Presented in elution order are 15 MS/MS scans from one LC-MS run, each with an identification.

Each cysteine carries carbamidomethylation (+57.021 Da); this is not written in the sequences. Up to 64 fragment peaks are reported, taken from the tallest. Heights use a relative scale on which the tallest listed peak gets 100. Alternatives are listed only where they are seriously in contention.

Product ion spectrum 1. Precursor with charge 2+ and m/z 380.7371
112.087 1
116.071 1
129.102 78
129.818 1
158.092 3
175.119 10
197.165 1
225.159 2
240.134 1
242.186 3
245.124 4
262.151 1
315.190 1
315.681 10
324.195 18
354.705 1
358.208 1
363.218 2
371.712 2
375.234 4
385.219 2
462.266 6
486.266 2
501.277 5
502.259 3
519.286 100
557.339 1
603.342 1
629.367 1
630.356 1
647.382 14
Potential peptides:
1. LKGSLSR (confidence 99%)
Fragment annotation:
m/z 112.087: immonium R-NH3
m/z 158.092: y1-NH3
m/z 175.119: y1
m/z 225.159: b2-NH3
m/z 242.186: b2
m/z 245.124: y2-NH3
m/z 262.151: y2
m/z 315.190: y6-H2O 2+
m/z 315.681: y6-NH3 2+
m/z 324.195: y6 2+
m/z 358.208: y3-NH3
m/z 375.234: y3
m/z 462.266: y4
m/z 501.277: y5-H2O
m/z 502.259: y5-NH3
m/z 519.286: y5
m/z 629.367: y6-H2O
m/z 630.356: y6-NH3
m/z 647.382: y6

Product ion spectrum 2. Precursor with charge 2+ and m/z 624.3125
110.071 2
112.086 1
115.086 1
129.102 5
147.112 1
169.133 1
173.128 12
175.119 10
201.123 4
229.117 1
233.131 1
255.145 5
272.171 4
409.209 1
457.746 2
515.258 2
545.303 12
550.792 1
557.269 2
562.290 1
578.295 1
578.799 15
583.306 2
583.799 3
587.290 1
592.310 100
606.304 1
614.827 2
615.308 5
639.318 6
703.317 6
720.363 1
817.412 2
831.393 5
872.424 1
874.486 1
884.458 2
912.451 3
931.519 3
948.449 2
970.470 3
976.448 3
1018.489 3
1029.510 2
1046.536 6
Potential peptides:
1. M(ox)LRGNDSSVPR (confidence 99%)
Fragment annotation:
m/z 112.086: immonium R-NH3
m/z 175.119: y1
m/z 233.131: a2
m/z 255.145: y2-NH3
m/z 272.171: y2
m/z 545.303: y5
m/z 550.792: y10 2+
m/z 592.310: precursor-CH4SO 2+
m/z 615.308: precursor-H2O 2+
m/z 639.318: b6-CH4SO
m/z 703.317: b6
m/z 831.393: y8
m/z 912.451: b9-CH4SO
m/z 948.449: a9
m/z 970.470: y9-NH3
m/z 976.448: b9

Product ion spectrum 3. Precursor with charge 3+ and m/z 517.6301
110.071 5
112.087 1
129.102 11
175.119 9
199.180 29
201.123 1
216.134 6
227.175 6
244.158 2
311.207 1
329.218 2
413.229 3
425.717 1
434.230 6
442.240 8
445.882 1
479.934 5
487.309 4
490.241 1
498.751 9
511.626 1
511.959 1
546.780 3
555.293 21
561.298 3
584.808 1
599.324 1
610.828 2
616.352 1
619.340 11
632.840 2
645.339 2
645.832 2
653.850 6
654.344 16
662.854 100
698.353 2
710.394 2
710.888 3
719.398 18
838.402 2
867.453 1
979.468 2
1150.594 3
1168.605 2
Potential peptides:
1. IISKIENHEGVRR (confidence 99%)
Fragment annotation:
m/z 110.071: immonium H
m/z 112.087: immonium R-NH3
m/z 175.119: y1
m/z 199.180: a2
m/z 201.123: internal-IS
m/z 216.134: internal-SK
m/z 227.175: b2
m/z 244.158: y4 2+
m/z 311.207: internal-ISK-H2O
m/z 329.218: internal-ISK
m/z 413.229: y10 3+
m/z 425.717: y7-NH3 2+
m/z 434.230: y7 2+
m/z 442.240: y11 3+
m/z 479.934: y12 3+
m/z 487.309: y4
m/z 490.241: y8-NH3 2+
m/z 498.751: y8 2+
m/z 511.626: precursor-H2O 3+
m/z 511.959: precursor-NH3 3+
m/z 546.780: y9-NH3 2+
m/z 555.293: y9 2+
m/z 561.298: b10 2+
m/z 599.324: y5-NH3
m/z 610.828: b11 2+
m/z 616.352: y5
m/z 619.340: y10 2+
m/z 653.850: y11-H2O 2+
m/z 654.344: y11-NH3 2+
m/z 662.854: y11 2+
m/z 710.394: y12-H2O 2+
m/z 710.888: y12-NH3 2+
m/z 719.398: y12 2+
m/z 867.453: y7
m/z 979.468: y8-NH3

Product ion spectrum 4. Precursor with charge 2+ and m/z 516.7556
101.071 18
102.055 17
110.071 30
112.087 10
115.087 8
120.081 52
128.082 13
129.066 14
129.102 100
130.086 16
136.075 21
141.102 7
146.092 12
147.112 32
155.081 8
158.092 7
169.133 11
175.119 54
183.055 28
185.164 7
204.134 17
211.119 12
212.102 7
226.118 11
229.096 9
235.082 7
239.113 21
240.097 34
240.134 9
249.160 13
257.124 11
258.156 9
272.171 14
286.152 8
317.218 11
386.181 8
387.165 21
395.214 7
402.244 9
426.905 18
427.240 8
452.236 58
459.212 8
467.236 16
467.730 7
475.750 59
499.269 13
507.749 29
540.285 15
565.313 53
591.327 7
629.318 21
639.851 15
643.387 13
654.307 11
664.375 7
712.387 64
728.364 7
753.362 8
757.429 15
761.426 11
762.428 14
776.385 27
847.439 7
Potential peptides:
1. QQFLGHM(ox)R (confidence 99%)
Fragment annotation:
m/z 101.071: a1
m/z 110.071: immonium H
m/z 112.087: immonium R-NH3
m/z 120.081: immonium F
m/z 158.092: y1-NH3
m/z 175.119: y1
m/z 239.113: b2-H2O
m/z 240.097: b2-NH3
m/z 257.124: b2
m/z 258.156: y2-CH4SO
m/z 386.181: b3-H2O
m/z 387.165: b3-NH3
m/z 395.214: y3-CH4SO
m/z 452.236: y4-CH4SO
m/z 459.212: y3
m/z 499.269: b4-H2O
m/z 507.749: precursor-H2O 2+
m/z 629.318: y5
m/z 712.387: y6-CH4SO
m/z 776.385: y6

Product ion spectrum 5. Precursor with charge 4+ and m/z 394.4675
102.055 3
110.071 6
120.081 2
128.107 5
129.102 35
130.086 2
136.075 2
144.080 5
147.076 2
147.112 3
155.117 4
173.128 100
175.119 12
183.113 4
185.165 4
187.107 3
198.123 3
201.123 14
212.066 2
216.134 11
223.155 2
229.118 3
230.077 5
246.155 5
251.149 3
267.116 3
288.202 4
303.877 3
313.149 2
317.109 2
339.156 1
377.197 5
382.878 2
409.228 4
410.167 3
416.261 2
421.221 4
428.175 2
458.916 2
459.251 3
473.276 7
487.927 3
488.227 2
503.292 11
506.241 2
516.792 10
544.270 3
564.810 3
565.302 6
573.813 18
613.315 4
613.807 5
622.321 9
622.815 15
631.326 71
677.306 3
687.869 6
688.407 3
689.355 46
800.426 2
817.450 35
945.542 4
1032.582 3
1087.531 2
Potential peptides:
1. LSIDNSKKGESQLR (confidence 99%)
Fragment annotation:
m/z 102.055: immonium E
m/z 173.128: a2
m/z 175.119: y1
m/z 183.113: b2-H2O
m/z 198.123: internal-SK-H2O
m/z 201.123: b2
m/z 216.134: internal-SK
m/z 229.118: internal-ID
m/z 230.077: internal-DN
m/z 288.202: y2
m/z 317.109: internal-DNS
m/z 382.878: y10 3+
m/z 409.228: y7 2+
m/z 416.261: y3
m/z 421.221: y11 3+
m/z 458.916: y12 3+
m/z 459.251: y12 3+ isotope
m/z 473.276: y8 2+
m/z 487.927: y13 3+
m/z 503.292: y4
m/z 516.792: y9 2+
m/z 564.810: y10-H2O 2+
m/z 565.302: y10-NH3 2+
m/z 573.813: y10 2+
m/z 622.321: y11-H2O 2+
m/z 622.815: y11-NH3 2+
m/z 631.326: y11 2+
m/z 687.869: y12 2+
m/z 689.355: y6
m/z 800.426: y7-NH3
m/z 817.450: y7
m/z 945.542: y8
m/z 1032.582: y9

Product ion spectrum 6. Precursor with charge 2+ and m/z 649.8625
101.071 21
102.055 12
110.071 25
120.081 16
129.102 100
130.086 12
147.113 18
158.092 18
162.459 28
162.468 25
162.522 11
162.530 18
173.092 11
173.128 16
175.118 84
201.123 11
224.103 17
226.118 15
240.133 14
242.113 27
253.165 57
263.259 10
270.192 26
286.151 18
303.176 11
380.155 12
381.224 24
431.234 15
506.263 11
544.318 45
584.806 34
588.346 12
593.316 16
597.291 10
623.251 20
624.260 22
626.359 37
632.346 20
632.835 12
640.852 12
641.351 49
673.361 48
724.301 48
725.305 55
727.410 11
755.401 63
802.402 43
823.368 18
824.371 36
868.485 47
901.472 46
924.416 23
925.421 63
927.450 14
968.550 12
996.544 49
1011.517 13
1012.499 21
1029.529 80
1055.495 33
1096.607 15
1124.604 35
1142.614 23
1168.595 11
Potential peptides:
1. LRQVEELQQR (confidence 99%)
Fragment annotation:
m/z 101.071: immonium Q
m/z 102.055: immonium E
m/z 158.092: y1-NH3
m/z 175.118: y1
m/z 253.165: b2-NH3
m/z 270.192: b2
m/z 286.151: y2-NH3
m/z 303.176: y2
m/z 381.224: b3-NH3
m/z 431.234: y3
m/z 506.263: y8-H2O 2+
m/z 544.318: y4
m/z 584.806: y9-NH3 2+
m/z 593.316: y9 2+
m/z 626.359: b5
m/z 640.852: precursor-H2O 2+
m/z 641.351: precursor-NH3 2+
m/z 673.361: y5
m/z 727.410: a6
m/z 755.401: b6
m/z 802.402: y6
m/z 868.485: b7
m/z 901.472: y7
m/z 968.550: a8
m/z 996.544: b8
m/z 1011.517: y8-H2O
m/z 1012.499: y8-NH3
m/z 1029.529: y8
m/z 1096.607: a9
m/z 1124.604: b9
m/z 1168.595: y9-NH3
Probably mixed in: ATSITVTGSGSCR [z=2] - b2 173.092, y6 623.251, y7 724.301, y8 823.368, y9 924.416

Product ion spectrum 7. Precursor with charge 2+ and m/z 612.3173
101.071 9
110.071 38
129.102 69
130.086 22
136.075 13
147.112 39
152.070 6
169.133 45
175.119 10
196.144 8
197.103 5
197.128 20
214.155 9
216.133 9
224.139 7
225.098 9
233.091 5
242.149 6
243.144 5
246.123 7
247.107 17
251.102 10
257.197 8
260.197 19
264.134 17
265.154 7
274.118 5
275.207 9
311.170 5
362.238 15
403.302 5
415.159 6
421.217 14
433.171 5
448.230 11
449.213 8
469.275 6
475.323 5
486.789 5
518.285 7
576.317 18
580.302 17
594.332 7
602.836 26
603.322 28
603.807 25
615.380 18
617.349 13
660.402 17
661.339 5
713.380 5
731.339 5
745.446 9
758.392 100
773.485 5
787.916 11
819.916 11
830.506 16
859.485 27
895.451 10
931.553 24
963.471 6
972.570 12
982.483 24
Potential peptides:
1. QLSHPANFGPR (confidence 99%)
Fragment annotation:
m/z 101.071: a1
m/z 110.071: immonium H
m/z 175.119: y1
m/z 214.155: a2
m/z 224.139: b2-H2O
m/z 242.149: b2
m/z 311.170: b3-H2O
m/z 449.213: b4-NH3
m/z 603.807: precursor-NH3 2+
m/z 661.339: y6
m/z 731.339: b7-NH3
m/z 758.392: y7
m/z 982.483: y9
Probably mixed in: QYTGINAISKK [z=2] - y1 147.112, y2 275.207, y3 362.238, y4 475.323, y6 660.402, y7 773.485, y8 830.506, y9 931.553

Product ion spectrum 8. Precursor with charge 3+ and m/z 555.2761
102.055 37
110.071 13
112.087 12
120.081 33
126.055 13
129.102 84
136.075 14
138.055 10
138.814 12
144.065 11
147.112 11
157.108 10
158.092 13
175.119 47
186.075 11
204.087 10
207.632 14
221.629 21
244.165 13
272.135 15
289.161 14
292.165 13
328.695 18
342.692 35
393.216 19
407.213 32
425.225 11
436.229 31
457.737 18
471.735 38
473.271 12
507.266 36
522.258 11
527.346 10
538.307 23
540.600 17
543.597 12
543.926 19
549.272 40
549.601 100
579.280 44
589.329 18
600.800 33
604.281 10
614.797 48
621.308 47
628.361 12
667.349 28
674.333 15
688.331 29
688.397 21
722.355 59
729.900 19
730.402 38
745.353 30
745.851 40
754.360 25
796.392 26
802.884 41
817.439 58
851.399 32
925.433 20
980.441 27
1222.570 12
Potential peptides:
1. RRELEEETNAFNR (confidence 99%)
Fragment annotation:
m/z 102.055: immonium E
m/z 112.087: immonium R-NH3
m/z 120.081: immonium F
m/z 157.108: b2 2+
m/z 158.092: y1-NH3
m/z 175.119: y1
m/z 221.629: b3 2+
m/z 272.135: y2-NH3
m/z 289.161: y2
m/z 342.692: b5 2+
m/z 407.213: b6 2+
m/z 425.225: b3-NH3
m/z 436.229: y3
m/z 471.735: b7 2+
m/z 507.266: y4
m/z 522.258: b8 2+
m/z 538.307: b4-NH3
m/z 549.272: precursor-H2O 3+
m/z 549.601: precursor-NH3 3+
m/z 579.280: b9 2+
m/z 604.281: y5-NH3
m/z 614.797: b10 2+
m/z 621.308: y5
m/z 667.349: b5-NH3
m/z 688.331: b11 2+
m/z 722.355: y6
m/z 745.353: b12 2+
m/z 745.851: y12-NH3 2+
m/z 754.360: y12 2+
m/z 796.392: b6-NH3
m/z 851.399: y7
m/z 925.433: b7-NH3
m/z 980.441: y8
m/z 1222.570: y10

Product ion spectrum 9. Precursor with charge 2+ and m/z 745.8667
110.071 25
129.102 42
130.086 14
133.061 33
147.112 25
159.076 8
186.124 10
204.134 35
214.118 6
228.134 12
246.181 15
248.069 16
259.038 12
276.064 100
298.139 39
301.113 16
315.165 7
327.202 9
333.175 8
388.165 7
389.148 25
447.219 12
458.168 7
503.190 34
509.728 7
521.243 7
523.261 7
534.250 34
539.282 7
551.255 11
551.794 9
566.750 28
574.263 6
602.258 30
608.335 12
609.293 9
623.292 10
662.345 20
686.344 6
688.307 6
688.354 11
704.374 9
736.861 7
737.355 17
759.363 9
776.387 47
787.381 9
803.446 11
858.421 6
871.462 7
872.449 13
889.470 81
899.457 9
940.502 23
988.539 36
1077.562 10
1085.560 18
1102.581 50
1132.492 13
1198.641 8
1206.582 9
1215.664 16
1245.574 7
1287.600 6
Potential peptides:
1. DCLNVLNKSNEGK (confidence 99%)
Fragment annotation:
m/z 129.102: y1-H2O
m/z 130.086: y1-NH3
m/z 147.112: y1
m/z 186.124: y2-H2O
m/z 204.134: y2
m/z 214.118: internal-NV
m/z 228.134: internal-LN
m/z 248.069: a2
m/z 276.064: b2
m/z 301.113: internal-NEG
m/z 315.165: y3-H2O
m/z 327.202: internal-LNV
m/z 333.175: y3
m/z 388.165: internal-CLN
m/z 389.148: b3
m/z 447.219: y4
m/z 503.190: b4
m/z 534.250: y5
m/z 551.794: y10 2+
m/z 574.263: a5
m/z 602.258: b5
m/z 608.335: y11 2+
m/z 662.345: y6
m/z 688.354: y12 2+
m/z 736.861: precursor-H2O 2+
m/z 737.355: precursor-NH3 2+
m/z 759.363: y7-NH3
m/z 776.387: y7
m/z 871.462: y8-H2O
m/z 872.449: y8-NH3
m/z 889.470: y8
m/z 988.539: y9
m/z 1085.560: y10-NH3
m/z 1102.581: y10
m/z 1198.641: y11-NH3
m/z 1215.664: y11
m/z 1287.600: b11

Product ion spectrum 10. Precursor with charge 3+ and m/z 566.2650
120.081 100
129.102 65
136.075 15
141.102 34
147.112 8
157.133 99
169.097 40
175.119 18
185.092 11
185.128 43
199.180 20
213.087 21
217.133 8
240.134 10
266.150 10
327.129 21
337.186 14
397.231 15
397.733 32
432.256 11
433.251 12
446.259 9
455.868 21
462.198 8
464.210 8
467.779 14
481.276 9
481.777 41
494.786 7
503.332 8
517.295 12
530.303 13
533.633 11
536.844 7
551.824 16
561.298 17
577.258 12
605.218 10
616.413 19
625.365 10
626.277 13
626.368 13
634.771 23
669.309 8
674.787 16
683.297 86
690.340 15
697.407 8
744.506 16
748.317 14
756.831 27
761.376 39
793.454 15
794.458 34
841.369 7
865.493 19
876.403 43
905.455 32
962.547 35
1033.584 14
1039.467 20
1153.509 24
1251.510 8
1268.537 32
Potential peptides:
1. AIFPDNYDAEEREK (confidence 99%)
Fragment annotation:
m/z 120.081: immonium F
m/z 129.102: y1-H2O
m/z 136.075: immonium Y
m/z 147.112: y1
m/z 157.133: a2
m/z 185.092: internal-PD-CO
m/z 185.128: b2
m/z 213.087: internal-PD
m/z 327.129: internal-PDN
m/z 432.256: y3
m/z 455.868: y11 3+
m/z 561.298: y4
m/z 577.258: y9 2+
m/z 605.218: internal-PDNYD
m/z 634.771: y10 2+
m/z 674.787: y11-NH3 2+
m/z 683.297: y11 2+
m/z 690.340: y5
m/z 748.317: y12-NH3 2+
m/z 756.831: y12 2+
m/z 761.376: y6
m/z 876.403: y7
m/z 1039.467: y8
m/z 1153.509: y9
m/z 1251.510: y10-NH3
m/z 1268.537: y10

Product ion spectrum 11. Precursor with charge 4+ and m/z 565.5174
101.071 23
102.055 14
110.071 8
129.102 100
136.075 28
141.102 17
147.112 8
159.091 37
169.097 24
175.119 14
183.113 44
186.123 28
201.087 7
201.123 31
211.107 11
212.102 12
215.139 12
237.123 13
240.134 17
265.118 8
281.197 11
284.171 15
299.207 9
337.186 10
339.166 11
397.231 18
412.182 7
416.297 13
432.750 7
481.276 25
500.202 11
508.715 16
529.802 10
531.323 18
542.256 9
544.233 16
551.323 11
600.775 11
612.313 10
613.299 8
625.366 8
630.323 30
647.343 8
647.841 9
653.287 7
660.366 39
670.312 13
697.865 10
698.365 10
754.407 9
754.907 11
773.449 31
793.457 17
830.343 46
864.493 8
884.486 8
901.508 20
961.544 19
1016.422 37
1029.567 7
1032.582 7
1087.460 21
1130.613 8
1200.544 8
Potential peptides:
1. EVQKYPNAELAWCQEEHK (confidence 90%)
Fragment annotation:
m/z 101.071: immonium Q
m/z 102.055: a1
m/z 110.071: immonium H
m/z 129.102: y1-H2O
m/z 136.075: immonium Y
m/z 147.112: y1
m/z 159.091: immonium W
m/z 201.123: a2
m/z 211.107: b2-H2O
m/z 284.171: y2
m/z 339.166: b3-H2O
m/z 412.182: internal-PNAE
m/z 500.202: y7-NH3 2+
m/z 508.715: y7 2+
m/z 542.256: y4
m/z 544.233: y8 2+
m/z 600.775: y9 2+
m/z 630.323: b5-H2O
m/z 653.287: y5-NH3
m/z 670.312: y5
m/z 830.343: y6
m/z 1016.422: y7
m/z 1087.460: y8
m/z 1200.544: y9
Probably mixed in: GKLTYTQQLEDLKR [z=3] - y1 175.119, b2 186.123, b3 299.207, y3 416.297, y4 531.323, y5 660.366, y6 773.449, y7 901.508, y8 1029.567, y9 1130.613

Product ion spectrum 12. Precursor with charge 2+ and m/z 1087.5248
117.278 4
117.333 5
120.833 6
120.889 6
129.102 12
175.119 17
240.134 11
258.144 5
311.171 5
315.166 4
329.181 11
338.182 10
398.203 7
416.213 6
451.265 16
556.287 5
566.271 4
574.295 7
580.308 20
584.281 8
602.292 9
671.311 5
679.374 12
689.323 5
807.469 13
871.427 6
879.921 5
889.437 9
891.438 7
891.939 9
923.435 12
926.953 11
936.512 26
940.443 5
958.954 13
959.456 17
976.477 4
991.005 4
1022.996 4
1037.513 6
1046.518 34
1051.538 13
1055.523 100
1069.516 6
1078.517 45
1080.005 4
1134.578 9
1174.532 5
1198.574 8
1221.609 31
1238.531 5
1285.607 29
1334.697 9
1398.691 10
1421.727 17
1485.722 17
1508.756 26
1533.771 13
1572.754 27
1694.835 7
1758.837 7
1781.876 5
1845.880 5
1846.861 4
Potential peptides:
1. EKASWSSLSM(ox)DEKVELYR (confidence 99%)
Fragment annotation:
m/z 175.119: y1
m/z 240.134: b2-H2O
m/z 258.144: b2
m/z 311.171: b3-H2O
m/z 329.181: b3
m/z 338.182: y2
m/z 398.203: b4-H2O
m/z 416.213: b4
m/z 451.265: y3
m/z 574.295: a5
m/z 580.308: y4
m/z 584.281: b5-H2O
m/z 602.292: b5
m/z 671.311: b6-H2O
m/z 679.374: y5
m/z 689.323: b6
m/z 807.469: y6
m/z 871.427: b8-H2O
m/z 879.921: y14 2+
m/z 889.437: b8
m/z 891.438: y15-CH4SO 2+
m/z 891.939: y15-CH4SO 2+ isotope
m/z 923.435: y15 2+
m/z 926.953: y16-CH4SO 2+
m/z 936.512: y7
m/z 958.954: y16 2+
m/z 959.456: y16 2+ isotope
m/z 976.477: b9
m/z 991.005: y17-CH4SO 2+
m/z 1022.996: y17 2+
m/z 1051.538: y8
m/z 1055.523: precursor-CH4SO 2+
m/z 1078.517: precursor-H2O 2+
m/z 1134.578: y9-CH4SO
m/z 1174.532: b11-CH4SO
m/z 1198.574: y9
m/z 1221.609: y10-CH4SO
m/z 1238.531: b11
m/z 1285.607: y10
m/z 1334.697: y11-CH4SO
m/z 1398.691: y11
m/z 1421.727: y12-CH4SO
m/z 1485.722: y12
m/z 1508.756: y13-CH4SO
m/z 1572.754: y13
m/z 1694.835: y14-CH4SO
m/z 1758.837: y14
m/z 1781.876: y15-CH4SO
m/z 1845.880: y15

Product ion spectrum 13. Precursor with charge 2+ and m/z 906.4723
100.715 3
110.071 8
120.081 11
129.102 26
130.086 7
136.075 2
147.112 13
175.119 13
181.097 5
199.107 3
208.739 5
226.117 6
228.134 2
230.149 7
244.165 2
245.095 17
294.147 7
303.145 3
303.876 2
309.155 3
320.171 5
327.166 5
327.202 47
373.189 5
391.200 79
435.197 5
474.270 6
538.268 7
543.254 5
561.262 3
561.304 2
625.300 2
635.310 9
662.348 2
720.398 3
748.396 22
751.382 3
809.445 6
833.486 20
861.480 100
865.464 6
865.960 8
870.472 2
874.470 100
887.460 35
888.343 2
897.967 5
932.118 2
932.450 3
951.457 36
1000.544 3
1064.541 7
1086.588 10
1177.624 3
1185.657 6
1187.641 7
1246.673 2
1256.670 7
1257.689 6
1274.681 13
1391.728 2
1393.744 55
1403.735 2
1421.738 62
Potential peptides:
1. YRDTVLLPQTSFPM(ox)K (confidence 99%)
Fragment annotation:
m/z 120.081: immonium F
m/z 129.102: y1-H2O
m/z 130.086: y1-NH3
m/z 136.075: immonium Y
m/z 147.112: y1
m/z 226.117: internal-PQ
m/z 230.149: y2-CH4SO
m/z 245.095: internal-PM(ox)
m/z 294.147: y2
m/z 303.145: b2-NH3
m/z 309.155: internal-PQT-H2O
m/z 320.171: b2
m/z 327.166: internal-PQT
m/z 327.202: y3-CH4SO
m/z 373.189: y3-H2O
m/z 391.200: y3
m/z 435.197: b3
m/z 474.270: y4-CH4SO
m/z 538.268: y4
m/z 561.262: internal-PQTSF
m/z 561.304: y5-CH4SO
m/z 625.300: y5
m/z 635.310: b5
m/z 662.348: y6-CH4SO
m/z 720.398: a6
m/z 748.396: b6
m/z 751.382: b13-NH3 2+
m/z 833.486: a7
m/z 861.480: b7
m/z 874.470: precursor-CH4SO 2+
m/z 887.460: y8-CH4SO
m/z 951.457: y8
m/z 1000.544: y9-CH4SO
m/z 1064.541: y9
m/z 1086.588: b9
m/z 1177.624: y10
m/z 1187.641: b10
m/z 1256.670: b11-H2O
m/z 1393.744: a12
m/z 1403.735: b12-H2O
m/z 1421.738: b12

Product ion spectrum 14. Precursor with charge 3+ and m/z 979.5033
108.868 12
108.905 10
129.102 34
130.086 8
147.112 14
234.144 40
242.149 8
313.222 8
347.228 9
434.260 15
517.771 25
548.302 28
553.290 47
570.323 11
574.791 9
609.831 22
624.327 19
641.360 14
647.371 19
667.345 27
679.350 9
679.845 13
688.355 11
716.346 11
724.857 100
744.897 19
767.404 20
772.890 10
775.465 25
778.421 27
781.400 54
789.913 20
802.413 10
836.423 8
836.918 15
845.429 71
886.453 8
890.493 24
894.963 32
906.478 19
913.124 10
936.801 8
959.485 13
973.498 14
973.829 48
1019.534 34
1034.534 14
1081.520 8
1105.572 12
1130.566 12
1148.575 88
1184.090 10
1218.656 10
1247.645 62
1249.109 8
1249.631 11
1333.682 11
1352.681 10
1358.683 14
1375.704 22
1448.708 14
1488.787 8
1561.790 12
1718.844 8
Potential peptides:
1. KALQEAHQQALDDLQVEEDKVNSLSK (confidence 99%)
Fragment annotation:
m/z 129.102: y1-H2O
m/z 130.086: y1-NH3
m/z 147.112: y1
m/z 234.144: y2
m/z 242.149: internal-LQ
m/z 313.222: b3
m/z 347.228: y3
m/z 434.260: y4
m/z 517.771: b9 2+
m/z 548.302: y5
m/z 553.290: b10 2+
m/z 570.323: b5
m/z 574.791: y10 2+
m/z 609.831: b11 2+
m/z 624.327: y11 2+
m/z 641.360: b6
m/z 647.371: y6
m/z 667.345: b12 2+
m/z 679.350: y12-H2O 2+
m/z 679.845: y12-NH3 2+
m/z 688.355: y12 2+
m/z 716.346: b13-NH3 2+
m/z 724.857: b13 2+
m/z 744.897: y13 2+
m/z 772.890: b14-NH3 2+
m/z 775.465: y7
m/z 778.421: b7
m/z 781.400: b14 2+
m/z 802.413: y14 2+
m/z 836.423: b15-H2O 2+
m/z 836.918: b15-NH3 2+
m/z 845.429: b15 2+
m/z 886.453: b16-NH3 2+
m/z 890.493: y8
m/z 894.963: b16 2+
m/z 906.478: b8
m/z 913.124: y24 3+
m/z 936.801: y25 3+
m/z 959.485: b17 2+
m/z 973.498: precursor-H2O 3+
m/z 973.829: precursor-NH3 3+
m/z 1019.534: y9
m/z 1034.534: b9
m/z 1081.520: b19 2+
m/z 1105.572: b10
m/z 1130.566: y10-H2O
m/z 1148.575: y10
m/z 1184.090: y21 2+
m/z 1218.656: b11
m/z 1247.645: y11
m/z 1333.682: b12
m/z 1358.683: y12-NH3
m/z 1375.704: y12
m/z 1448.708: b13
m/z 1488.787: y13
m/z 1561.790: b14
m/z 1718.844: y15

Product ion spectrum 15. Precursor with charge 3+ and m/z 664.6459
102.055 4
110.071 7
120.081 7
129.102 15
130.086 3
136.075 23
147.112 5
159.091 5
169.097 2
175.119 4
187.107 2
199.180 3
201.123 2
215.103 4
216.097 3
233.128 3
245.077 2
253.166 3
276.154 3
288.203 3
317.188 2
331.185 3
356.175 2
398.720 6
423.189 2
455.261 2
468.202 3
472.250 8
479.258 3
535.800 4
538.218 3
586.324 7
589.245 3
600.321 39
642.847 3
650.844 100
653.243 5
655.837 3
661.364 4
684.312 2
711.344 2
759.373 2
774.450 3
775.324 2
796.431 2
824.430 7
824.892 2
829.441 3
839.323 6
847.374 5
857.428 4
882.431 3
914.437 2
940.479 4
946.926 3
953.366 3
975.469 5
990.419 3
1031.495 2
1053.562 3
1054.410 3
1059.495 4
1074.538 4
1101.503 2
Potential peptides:
1. VDEMSQDIVKYNTYMR (confidence 90%)
Fragment annotation:
m/z 102.055: immonium E
m/z 136.075: immonium Y
m/z 175.119: y1
m/z 187.107: a2
m/z 215.103: b2
m/z 684.312: y5
m/z 759.373: y12 2+
m/z 824.892: y13 2+
m/z 847.374: y6
m/z 946.926: y15 2+
m/z 975.469: y7
m/z 1074.538: y8

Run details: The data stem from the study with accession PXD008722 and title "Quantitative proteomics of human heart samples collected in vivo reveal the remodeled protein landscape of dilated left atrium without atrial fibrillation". The analysed material came from Homo sapiens. Experimental condition: material: right atrium biopsy; clinical group: mitral valve regurgitation; fraction: 3. The peptides result from digestion with trypsin. Fragment spectra were generated by HCD and measured on Q Exactive.